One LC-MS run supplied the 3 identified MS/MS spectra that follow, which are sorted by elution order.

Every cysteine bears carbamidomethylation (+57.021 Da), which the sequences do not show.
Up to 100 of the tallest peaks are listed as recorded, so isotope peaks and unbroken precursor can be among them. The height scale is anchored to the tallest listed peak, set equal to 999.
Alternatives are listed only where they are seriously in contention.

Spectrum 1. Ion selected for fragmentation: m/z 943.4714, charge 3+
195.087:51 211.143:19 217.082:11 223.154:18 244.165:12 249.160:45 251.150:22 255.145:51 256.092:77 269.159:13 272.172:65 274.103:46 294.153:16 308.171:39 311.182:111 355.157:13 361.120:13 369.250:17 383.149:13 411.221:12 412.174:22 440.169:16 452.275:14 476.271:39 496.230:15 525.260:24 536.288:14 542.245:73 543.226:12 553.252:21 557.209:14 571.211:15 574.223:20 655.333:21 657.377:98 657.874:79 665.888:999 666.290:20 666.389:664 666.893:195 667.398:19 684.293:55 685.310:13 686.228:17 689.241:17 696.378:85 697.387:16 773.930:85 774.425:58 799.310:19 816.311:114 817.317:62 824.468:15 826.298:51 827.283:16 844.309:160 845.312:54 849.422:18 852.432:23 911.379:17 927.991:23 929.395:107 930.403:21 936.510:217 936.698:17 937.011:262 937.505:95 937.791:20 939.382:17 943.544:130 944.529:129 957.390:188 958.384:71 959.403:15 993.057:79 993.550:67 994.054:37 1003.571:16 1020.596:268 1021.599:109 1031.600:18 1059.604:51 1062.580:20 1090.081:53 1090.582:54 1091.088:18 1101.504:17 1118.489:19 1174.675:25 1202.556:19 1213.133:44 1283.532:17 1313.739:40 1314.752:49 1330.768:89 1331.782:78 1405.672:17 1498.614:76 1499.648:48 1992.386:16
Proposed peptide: GTDMGGMGHLPLDTDPGRPVKPNNVPR
Confidence: high
Elemental formula: C119H194N38O38S2
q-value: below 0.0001
Fragment matches: GH internal = 195.087, LP internal = 211.143, TD internal = 217.082, HL-CO internal = 223.154, HL internal = 251.150, y2-NH3 = 255.145, b3-H2O = 256.092, y2 = 272.172, b3 = 274.103, GHL internal = 308.171, PGR internal = 311.182, DMGG internal = 361.120, GMGH internal = 383.149, PLDTD internal = 542.245, y12-NH3++ = 657.377, y12-NH3++ isotope = 657.874, y12++ = 665.888, y12++ isotope = 666.389, y12++ 2nd isotope = 666.893, y12++ 3rd isotope = 667.398, b8-H2O = 689.241, y6 = 696.378, y6 isotope = 697.387, y14++ = 773.930, y14++ isotope = 774.425, a9 = 816.311, a9 isotope = 817.317, y7 = 824.468, b9-H2O = 826.298, b9 = 844.309, b9 isotope = 845.312, y24+++ = 852.432, y17-NH3++ = 927.991, a10 = 929.395, a10 isotope = 930.403, y17++ = 936.510, y17++ isotope = 937.011, y17++ 2nd isotope = 937.505, precursor-NH3+++ = 937.791, b10-H2O = 939.382, b10 = 957.390, y18++ = 993.057, y9-NH3 = 1003.571, y9 = 1020.596, y9 isotope = 1021.599, y20++ = 1090.081, y20++ isotope = 1090.582, y20++ 2nd isotope = 1091.088, y12-NH3 = 1313.739, y12-NH3 isotope = 1314.752, y12 = 1330.768, y12 isotope = 1331.782, b15 = 1498.614

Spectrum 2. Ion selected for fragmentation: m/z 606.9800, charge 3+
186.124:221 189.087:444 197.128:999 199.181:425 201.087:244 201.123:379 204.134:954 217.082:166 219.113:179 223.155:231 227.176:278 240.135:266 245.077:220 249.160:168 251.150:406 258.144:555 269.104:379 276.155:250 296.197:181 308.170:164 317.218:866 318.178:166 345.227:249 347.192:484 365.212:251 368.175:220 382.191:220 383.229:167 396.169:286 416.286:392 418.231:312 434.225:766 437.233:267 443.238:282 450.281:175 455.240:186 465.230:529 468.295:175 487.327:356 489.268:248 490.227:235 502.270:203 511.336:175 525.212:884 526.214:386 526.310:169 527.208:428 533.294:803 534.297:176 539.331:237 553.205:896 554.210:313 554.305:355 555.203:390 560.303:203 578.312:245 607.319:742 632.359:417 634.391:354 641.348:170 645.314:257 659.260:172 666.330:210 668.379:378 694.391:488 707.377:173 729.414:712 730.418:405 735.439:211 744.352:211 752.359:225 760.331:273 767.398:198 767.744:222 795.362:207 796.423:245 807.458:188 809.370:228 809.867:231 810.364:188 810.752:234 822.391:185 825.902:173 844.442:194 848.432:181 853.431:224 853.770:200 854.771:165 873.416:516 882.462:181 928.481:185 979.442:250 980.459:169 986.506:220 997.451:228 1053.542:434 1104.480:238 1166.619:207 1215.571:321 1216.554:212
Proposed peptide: TSPVMHLGCTTFAVLGK
Confidence: very high
Elemental formula: C80H131N21O23S2
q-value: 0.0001
Fragment matches: y2-H2O = 186.124, b2 = 189.087, y2 = 204.134, a3 = 258.144, y3 = 317.218, y4 = 416.286, y5 = 487.327, y6 = 634.391, y7 = 735.439, y14++ = 767.398, y10 = 1053.542, y11 = 1166.619

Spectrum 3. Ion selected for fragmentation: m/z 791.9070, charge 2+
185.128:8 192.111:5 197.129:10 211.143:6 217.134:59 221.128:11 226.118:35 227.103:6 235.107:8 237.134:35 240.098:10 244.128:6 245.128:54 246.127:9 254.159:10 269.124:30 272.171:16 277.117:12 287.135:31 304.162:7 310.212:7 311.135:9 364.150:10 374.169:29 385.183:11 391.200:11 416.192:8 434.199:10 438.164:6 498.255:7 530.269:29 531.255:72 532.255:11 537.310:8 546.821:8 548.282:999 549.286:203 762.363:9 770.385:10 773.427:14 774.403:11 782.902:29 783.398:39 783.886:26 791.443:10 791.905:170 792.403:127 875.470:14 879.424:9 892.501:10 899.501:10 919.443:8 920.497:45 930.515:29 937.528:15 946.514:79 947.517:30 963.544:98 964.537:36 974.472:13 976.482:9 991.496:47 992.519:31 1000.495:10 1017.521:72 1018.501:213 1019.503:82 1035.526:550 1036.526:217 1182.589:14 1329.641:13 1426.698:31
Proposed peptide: RPFGTLTFDPFER
Confidence: very high
Elemental formula: C74H107N19O20
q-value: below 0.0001
Fragment matches: PF-CO internal = 217.134, b2-NH3 = 237.134, PF internal = 245.128, b2 = 254.159, FE internal = 277.117, y2-NH3 = 287.135, y2 = 304.162, TFD internal = 364.150, PFE internal = 374.169, y3-NH3 = 434.199, y4-H2O = 530.269, y4-NH3 = 531.255, y4-NH3 isotope = 532.255, y4 = 548.282, y4 isotope = 549.286, b7 = 773.427, precursor-H2O++ = 782.902, precursor-NH3++ = 783.398, precursor++ = 791.905, precursor++ isotope = 792.403, a8 = 892.501, b8 = 920.497, b9-H2O = 1017.521, b9-NH3 = 1018.501, b9-NH3 isotope = 1019.503, b9 = 1035.526, b9 isotope = 1036.526, y10 = 1182.589, y11 = 1329.641, y12 = 1426.698

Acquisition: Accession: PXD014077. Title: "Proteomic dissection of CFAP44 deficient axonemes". The sample comes from Leishmania mexicana MHOM/GT/2001/U1103. Experimental condition: strain: MHOM/GT/2001/U1103 Cas9 T7; material: flagellar skeletons (axonemes) of promastigotes; genotype: parental (Cas9 T7); extract: detergent- and salt-insoluble flagellar skeleton fraction. Cleavage enzyme: trypsin. Spectra from Q Exactive, fragmentation method HCD.